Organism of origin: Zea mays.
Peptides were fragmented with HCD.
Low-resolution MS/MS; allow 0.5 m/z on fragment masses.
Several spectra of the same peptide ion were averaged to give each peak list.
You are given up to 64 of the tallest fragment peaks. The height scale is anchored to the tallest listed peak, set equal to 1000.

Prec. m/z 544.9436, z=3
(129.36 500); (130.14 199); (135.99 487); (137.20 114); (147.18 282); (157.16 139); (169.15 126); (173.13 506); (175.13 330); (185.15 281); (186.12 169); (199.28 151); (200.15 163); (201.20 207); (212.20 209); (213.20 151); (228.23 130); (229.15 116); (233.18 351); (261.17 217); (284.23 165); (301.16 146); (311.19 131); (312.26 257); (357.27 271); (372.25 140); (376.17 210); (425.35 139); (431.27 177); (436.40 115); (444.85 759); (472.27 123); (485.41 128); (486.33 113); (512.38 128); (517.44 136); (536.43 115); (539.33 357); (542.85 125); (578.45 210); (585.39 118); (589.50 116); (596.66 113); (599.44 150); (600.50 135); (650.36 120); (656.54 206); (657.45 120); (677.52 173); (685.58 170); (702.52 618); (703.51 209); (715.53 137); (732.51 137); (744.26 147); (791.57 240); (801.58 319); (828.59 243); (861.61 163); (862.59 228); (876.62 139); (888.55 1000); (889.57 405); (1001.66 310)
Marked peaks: [(175.13, "y_1"), (312.26, "y_2"), (425.35, "y_3"), (702.52, "y_5"), (801.58, "y_6"), (888.55, "y_7"), (444.85, "y_7 2+"), (1001.66, "y_8"), (372.25, "b_4"), (485.41, "b_5"), (129.36, "b_2 or b_3 2+"), (135.99, "Imm-Y"), (703.51, "y_5 M+1"), (889.57, "y_7 M+1")]
Sequence: AGQDIM(+15.99)ISVYNIHR
P(correct): 99%
Modifications: oxidation on M6; Formula: C70H113N21O22S; Theoretical neutral mass: 1631.8090 Da; Bond coverage: 9 of 13